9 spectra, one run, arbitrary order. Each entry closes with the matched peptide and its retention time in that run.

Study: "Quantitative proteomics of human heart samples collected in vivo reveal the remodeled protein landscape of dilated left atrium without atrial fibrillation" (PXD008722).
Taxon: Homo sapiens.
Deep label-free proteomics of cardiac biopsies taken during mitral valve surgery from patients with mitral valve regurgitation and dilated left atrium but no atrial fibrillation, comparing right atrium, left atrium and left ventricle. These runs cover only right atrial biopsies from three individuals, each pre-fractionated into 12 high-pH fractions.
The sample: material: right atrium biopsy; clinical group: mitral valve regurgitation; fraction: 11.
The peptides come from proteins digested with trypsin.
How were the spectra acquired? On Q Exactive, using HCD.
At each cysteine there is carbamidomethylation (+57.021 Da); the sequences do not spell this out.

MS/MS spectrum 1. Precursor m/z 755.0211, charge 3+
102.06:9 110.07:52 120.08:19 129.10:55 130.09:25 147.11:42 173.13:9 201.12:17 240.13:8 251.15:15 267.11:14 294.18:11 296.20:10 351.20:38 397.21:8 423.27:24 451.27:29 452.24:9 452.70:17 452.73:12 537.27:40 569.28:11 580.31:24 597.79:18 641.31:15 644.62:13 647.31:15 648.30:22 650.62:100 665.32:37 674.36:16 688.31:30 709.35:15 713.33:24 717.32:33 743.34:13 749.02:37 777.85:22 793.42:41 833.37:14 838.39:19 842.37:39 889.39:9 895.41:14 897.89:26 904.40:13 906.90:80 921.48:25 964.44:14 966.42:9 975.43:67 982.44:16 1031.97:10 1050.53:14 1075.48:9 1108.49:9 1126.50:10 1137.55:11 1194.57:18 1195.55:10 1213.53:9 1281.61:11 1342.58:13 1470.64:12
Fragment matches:
147.11  y1 +K
294.18  y2 +F
351.20  y3 +G
537.27  y5 +GE
665.32  y6 +Q
793.42  y7 +K
397.21  y7++
921.48  y8 +Q
1050.53  y9 +E
1137.55  y10 +S
569.28  y10++
1194.57  y11 +G
597.79  y11++
1281.61  y12 +S
641.31  y12++
713.33  y14++ +GS
777.85  y15++ +E
842.37  y16++ +E
906.90  y17++ +E
975.43  y18++ +H
650.62  y18+++
1031.97  y19++ +L
688.31  y19+++
1075.48  y20++ +S
717.32  y20+++
201.12  b2 +LS
451.27  b4 +LH
580.31  b5 +E
709.35  b6 +E
838.39  b7 +E
895.41  b8 +G
982.44  b9 +S
1126.50  b11 +SG
1213.53  b12 +S
1342.58  b13 +E
1470.64  b14 +Q
129.10  y1-H2O
130.09  y1-NH3
647.31  y6-H2O
648.30  y6-NH3
452.24  y8-H2O++
452.73  y8-NH3++
833.37  y16-H2O++
897.89  y17-H2O++
966.42  y18-H2O++
296.20  b3-H2O
964.44  b9-H2O
1108.49  b11-H2O
173.13  a2
423.27  a4
749.02  prec-H2O+++
251.15  int. LH
267.11  int. HE
102.06  E immonium
110.07  H immonium
120.08  F immonium
Sequences that fit:
1) LSLHEEEGSSGSEQKQGEGFK [very high, 99%]
RT: 20.2 min

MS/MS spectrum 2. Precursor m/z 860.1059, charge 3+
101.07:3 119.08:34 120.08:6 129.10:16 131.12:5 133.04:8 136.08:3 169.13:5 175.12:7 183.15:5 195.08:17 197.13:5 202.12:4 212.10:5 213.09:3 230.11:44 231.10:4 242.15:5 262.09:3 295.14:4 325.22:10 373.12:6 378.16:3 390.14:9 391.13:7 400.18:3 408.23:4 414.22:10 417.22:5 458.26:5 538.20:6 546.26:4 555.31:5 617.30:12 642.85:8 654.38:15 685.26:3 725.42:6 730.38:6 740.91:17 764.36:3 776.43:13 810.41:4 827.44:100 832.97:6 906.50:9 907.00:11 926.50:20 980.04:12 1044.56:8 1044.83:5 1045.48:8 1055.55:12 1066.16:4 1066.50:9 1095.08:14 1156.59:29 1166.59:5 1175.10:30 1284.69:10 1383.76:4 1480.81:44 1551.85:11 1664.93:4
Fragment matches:
175.12  y1 +R
417.22  y3 +NQ
546.26  y4 +E
617.30  y5 +A
730.38  y6 +L
827.44  y7 +P
414.22  y7++
926.50  y8 +V
1055.55  y9 +E
1156.59  y10 +T
1284.69  y11 +K
642.85  y11++
1383.76  y12 +V
1480.81  y13 +P
740.91  y13++
1551.85  y14 +A
776.43  y14++
1664.93  y15 +L
832.97  y15++
906.50  y16++ +F
980.04  y17++ +F
1044.56  y18++ +E
1095.08  y19++ +T
1175.10  y20++ +C
230.11  b2 +TQ
390.14  b3 +C
810.41  y7-NH3
1166.59  y20-NH3++
212.10  b2-H2O
213.09  b2-NH3
373.12  b3-NH3
202.12  a2
169.13  int. PV-CO
197.13  int. PV
231.10  int. TE
262.09  int. CT
295.14  int. FF
325.22  int. PVK
378.16  int. TEF
391.13  int. CTE
408.23  int. FFL
458.26  int. VKTE
538.20  int. CTEF
555.31  int. PVKTE
654.38  int. PVKTEV
101.07  Q immonium
120.08  F immonium
133.04  C(cam) immonium
907.00  y16++ iso1
Sequences that fit:
1) TQCTEFFLAPVKTEVPLAENQR [very high, 99%]
RT: 52.6 min

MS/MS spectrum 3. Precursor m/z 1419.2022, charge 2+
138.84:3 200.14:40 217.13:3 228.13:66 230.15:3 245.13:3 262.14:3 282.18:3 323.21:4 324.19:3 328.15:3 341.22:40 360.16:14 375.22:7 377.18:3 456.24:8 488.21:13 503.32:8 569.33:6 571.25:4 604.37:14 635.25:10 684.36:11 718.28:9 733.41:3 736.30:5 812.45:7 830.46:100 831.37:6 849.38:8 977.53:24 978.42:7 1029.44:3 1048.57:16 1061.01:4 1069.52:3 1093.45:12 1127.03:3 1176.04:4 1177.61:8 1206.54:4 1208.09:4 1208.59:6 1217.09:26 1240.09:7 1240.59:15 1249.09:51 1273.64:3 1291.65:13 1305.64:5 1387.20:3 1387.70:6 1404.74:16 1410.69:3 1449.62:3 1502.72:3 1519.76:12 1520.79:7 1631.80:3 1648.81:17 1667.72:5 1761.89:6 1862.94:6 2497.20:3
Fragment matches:
262.14  y2 +DK
375.22  y3 +L
503.32  y4 +K
604.37  y5 +T
733.41  y6 +E
830.46  y7 +P
977.53  y8 +F
1048.57  y9 +A
1177.61  y10 +E
1291.65  y11 +N
1404.74  y12 +L
1519.76  y13 +D
1648.81  y14 +E
1761.89  y15 +I
1862.94  y16 +T
1069.52  y18++ +QM(ox)
1127.03  y19++ +D
2497.20  y21 +PF
1249.09  y21++
1305.64  y22++ +I
228.13  b2 +NL
341.22  b3 +I
812.45  y7-H2O
1273.64  y11-H2O
1387.70  y12-NH3
1061.01  y18-NH3++
1217.09  y21-CH4SO++
1240.09  y21-H2O++
1240.59  y21-NH3++
323.21  b3-H2O
324.19  b3-NH3
200.14  a2
1387.20  prec-CH4SO++
1410.69  prec-NH3++
217.13  int. PF-CO
230.15  int. TK
245.13  int. PF
328.15  int. PET
360.16  int. PFD
456.24  int. PETK
488.21  int. PFDQ
569.33  int. PETKL
635.25  int. PFDQM(ox)
684.36  int. PETKLD
736.30  int. PFDQM(ox)T
Sequences that fit:
1) NLIPFDQM(ox)TIEDLNEAFPETKLDK [very high, 99%]
RT: 55.8 min

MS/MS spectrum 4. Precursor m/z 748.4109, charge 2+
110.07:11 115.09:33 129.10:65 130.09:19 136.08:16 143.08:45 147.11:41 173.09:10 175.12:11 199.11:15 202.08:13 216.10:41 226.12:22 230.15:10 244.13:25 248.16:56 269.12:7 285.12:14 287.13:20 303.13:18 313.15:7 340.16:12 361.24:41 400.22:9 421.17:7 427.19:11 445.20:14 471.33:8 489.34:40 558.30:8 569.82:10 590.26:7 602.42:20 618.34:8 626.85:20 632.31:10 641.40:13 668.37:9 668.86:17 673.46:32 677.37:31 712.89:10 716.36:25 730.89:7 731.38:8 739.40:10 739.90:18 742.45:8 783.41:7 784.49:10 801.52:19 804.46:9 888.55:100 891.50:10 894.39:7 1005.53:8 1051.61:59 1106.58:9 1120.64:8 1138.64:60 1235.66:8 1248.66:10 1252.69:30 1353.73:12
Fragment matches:
147.11  y1 +K
248.16  y2 +T
361.24  y3 +L
489.34  y4 +K
602.42  y5 +L
673.46  y6 +A
801.52  y7 +Q
888.55  y8 +S
1051.61  y9 +Y
1138.64  y10 +S
569.82  y10++
1252.69  y11 +N
626.85  y11++
1353.73  y12 +T
677.37  y12++
712.89  y13++ +A
143.08  b2 +AA
244.13  b3 +T
445.20  b5 +NS
894.39  b9
1248.66  b12 +LKL
129.10  y1-H2O
130.09  y1-NH3
230.15  y2-H2O
471.33  y4-H2O
784.49  y7-NH3
1120.64  y10-H2O
1235.66  y11-NH3
618.34  y11-NH3++
668.37  y12-H2O++
668.86  y12-NH3++
226.12  b3-H2O
340.16  b4-H2O
427.19  b5-H2O
590.26  b6-H2O
115.09  a2
739.40  prec-H2O++
739.90  prec-NH3++
173.09  int. AT
202.08  int. NS
216.10  int. TN
269.12  int. ATN-H2O
285.12  int. TNS-H2O
287.13  int. ATN
303.13  int. TNS
400.22  int. SQAL
136.08  Y immonium
Sequences that fit:
1) AATNSYSQALKLTK [very high, 99%]
RT: 27.8 min

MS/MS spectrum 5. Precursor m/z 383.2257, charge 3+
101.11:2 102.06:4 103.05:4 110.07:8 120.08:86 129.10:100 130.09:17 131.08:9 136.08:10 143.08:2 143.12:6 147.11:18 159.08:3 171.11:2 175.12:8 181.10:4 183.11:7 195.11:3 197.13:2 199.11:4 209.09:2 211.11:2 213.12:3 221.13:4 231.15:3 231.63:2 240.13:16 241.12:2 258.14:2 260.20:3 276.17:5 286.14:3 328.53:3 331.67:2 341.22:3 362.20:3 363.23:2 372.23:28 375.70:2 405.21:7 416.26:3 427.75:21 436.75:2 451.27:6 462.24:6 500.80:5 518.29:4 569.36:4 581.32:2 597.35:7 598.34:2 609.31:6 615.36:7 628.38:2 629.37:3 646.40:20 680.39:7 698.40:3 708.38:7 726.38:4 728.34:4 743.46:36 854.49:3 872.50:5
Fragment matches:
147.11  y1 +K
197.13  y3++ +FV
646.40  y5 +PR
743.46  y6 +P
372.23  y6++
872.50  y7 +E
436.75  y7++
500.80  y8++ +K
276.17  b2 +FK
405.21  b3 +E
129.10  y1-H2O
130.09  y1-NH3
629.37  y5-NH3
854.49  y7-H2O
427.75  y7-H2O++
195.11  int. PP
240.13  int. KE-H2O
258.14  int. KE
597.35  int. PPRFV
101.11  K immonium
102.06  E immonium
120.08  F immonium
Sequences that fit:
1) FKEPPRFVK [very high, 99%]
RT: 18.4 min

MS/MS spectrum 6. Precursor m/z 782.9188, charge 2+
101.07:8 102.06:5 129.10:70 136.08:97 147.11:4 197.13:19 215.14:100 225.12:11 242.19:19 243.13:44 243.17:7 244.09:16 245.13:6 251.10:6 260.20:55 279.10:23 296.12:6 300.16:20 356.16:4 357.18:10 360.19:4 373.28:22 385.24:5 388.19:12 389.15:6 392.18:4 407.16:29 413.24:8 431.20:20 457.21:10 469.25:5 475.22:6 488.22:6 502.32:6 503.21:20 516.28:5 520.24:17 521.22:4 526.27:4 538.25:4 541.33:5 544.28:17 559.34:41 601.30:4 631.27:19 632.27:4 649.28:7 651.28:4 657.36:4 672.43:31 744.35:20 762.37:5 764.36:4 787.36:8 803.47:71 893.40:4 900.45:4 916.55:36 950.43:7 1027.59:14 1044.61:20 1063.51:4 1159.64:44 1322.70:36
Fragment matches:
260.20  y2 +KL
373.28  y3 +I
502.32  y4 +E
559.34  y5 +G
672.43  y6 +L
803.47  y7 +M
916.55  y8 +I
1044.61  y9 +Q
1159.64  y10 +D
1322.70  y11 +Y
243.13  b2 +EL
521.22  b4 +YD
649.28  b5 +Q
762.37  b6 +I
893.40  b7 +M
1063.51  b9 +LG
242.19  y2-H2O
243.17  y2-NH3
541.33  y5-H2O
1027.59  y9-NH3
225.12  b2-H2O
388.19  b3-H2O
503.21  b4-H2O
631.27  b5-H2O
744.35  b6-H2O
102.06  a1
215.14  a2
244.09  int. DQ
245.13  int. IM
251.10  int. YD-CO
279.10  int. YD
300.16  int. LGE
357.18  int. DQI
392.18  int. LYD
407.16  int. YDQ
413.24  int. LGEI
431.20  int. MLGE
488.22  int. DQIM
520.24  int. LYDQ
101.07  Q immonium
136.08  Y immonium
Sequences that fit:
1) ELYDQIMLGEIKL [very high, 99%]
RT: 56.5 min

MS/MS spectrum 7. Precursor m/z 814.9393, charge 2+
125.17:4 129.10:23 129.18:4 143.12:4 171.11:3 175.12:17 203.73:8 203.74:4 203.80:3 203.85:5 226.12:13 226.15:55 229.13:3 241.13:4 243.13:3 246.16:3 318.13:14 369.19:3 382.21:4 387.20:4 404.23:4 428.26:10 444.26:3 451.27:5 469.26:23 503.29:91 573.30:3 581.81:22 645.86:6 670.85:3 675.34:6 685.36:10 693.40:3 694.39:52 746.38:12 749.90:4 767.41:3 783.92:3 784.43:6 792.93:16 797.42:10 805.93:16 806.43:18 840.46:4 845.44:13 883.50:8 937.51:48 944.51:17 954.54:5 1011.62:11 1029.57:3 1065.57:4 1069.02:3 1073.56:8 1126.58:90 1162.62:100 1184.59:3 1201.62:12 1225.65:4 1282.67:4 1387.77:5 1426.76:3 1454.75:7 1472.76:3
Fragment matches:
175.12  y1 +R
246.16  y2 +A
404.23  y4 +GT
503.29  y5 +V
675.34  y7 +GD
746.38  y8 +A
845.44  y9 +V
944.51  y10 +V
1073.56  y11 +E
1201.62  y12 +Q
171.11  b2 +GI
428.26  b4 +TR
685.36  b6 +QE
784.43  b7 +V
883.50  b8 +V
954.54  b9 +A
1126.58  b11 +GD
1225.65  b12 +V
1282.67  b13 +G
1454.75  b15 +TA
229.13  y2-NH3
387.20  y4-NH3
1184.59  y12-NH3
670.85  y13-NH3++
767.41  b7-NH3
937.51  b9-NH3
469.26  b9-NH3++
143.12  a2
1426.76  a15
805.93  prec-H2O++
806.43  prec-NH3++
Sequences that fit:
1) GITRQEVVAGDVGTAR [very high, 99%]
RT: 23.2 min

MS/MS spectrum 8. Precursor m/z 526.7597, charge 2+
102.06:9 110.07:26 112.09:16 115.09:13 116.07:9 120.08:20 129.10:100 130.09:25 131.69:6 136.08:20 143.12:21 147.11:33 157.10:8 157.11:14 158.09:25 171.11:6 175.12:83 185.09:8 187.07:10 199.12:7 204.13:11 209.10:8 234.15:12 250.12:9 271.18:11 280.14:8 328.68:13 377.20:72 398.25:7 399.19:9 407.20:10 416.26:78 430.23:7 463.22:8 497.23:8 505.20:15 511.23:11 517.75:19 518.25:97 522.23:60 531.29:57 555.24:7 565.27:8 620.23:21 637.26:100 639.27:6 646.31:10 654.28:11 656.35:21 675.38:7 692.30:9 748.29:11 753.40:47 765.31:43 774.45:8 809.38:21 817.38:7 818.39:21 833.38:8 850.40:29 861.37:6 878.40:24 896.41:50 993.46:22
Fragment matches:
175.12  y1 +R
416.26  y3 +QL
531.29  y4 +D
646.31  y5 +D
809.38  y6 +Y
896.41  y7 +S
407.20  b3 +RSY
522.23  b4 +D
637.26  b5 +D
765.31  b6 +Q
878.40  b7 +L
157.11  y1-H2O
158.09  y1-NH3
271.18  y2-NH3
398.25  y3-H2O
505.20  b4-NH3
620.23  b5-NH3
748.29  b6-NH3
861.37  b7-NH3
850.40  a7
517.75  prec-H2O++
518.25  prec-NH3++
112.09  R-NH3 immonium
136.08  Y immonium
Sequences that fit:
1) RSYDDQLR [very high, 99%]
RT: 12.0 min

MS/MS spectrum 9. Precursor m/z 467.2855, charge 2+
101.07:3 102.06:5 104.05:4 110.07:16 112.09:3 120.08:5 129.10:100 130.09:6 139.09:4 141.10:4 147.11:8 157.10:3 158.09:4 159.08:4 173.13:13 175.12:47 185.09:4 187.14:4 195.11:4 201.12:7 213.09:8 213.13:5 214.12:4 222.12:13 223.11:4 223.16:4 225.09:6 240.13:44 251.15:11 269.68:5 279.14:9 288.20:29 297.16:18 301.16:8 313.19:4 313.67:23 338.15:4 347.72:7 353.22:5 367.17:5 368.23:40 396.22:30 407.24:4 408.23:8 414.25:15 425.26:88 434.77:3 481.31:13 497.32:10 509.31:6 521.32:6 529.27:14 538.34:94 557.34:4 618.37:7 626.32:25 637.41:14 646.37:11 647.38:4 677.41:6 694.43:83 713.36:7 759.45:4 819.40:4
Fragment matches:
175.12  y1 +R
288.20  y2 +I
425.26  y3 +H
538.34  y4 +I
269.68  y4++
637.41  y5 +V
694.43  y6 +G
347.72  y6++
240.13  b2 +(pyro)-QK
297.16  b3 +G
396.22  b4 +V
509.31  b5 +I
646.37  b6 +H
759.45  b7 +I
158.09  y1-NH3
408.23  y3-NH3
521.32  y4-NH3
677.41  y6-NH3
222.12  b2-H2O
223.11  b2-NH3
279.14  b3-H2O
368.23  a4
481.31  a5
618.37  a6
129.10  int. GV-CO
157.10  int. GV
223.16  int. IH-CO
251.15  int. IH
407.24  int. GVIH
101.07  Q immonium
110.07  H immonium
112.09  R-NH3 immonium
Sequences that fit:
1) (pyro)-QKGVIHIR [very high, 99%]
RT: 17.8 min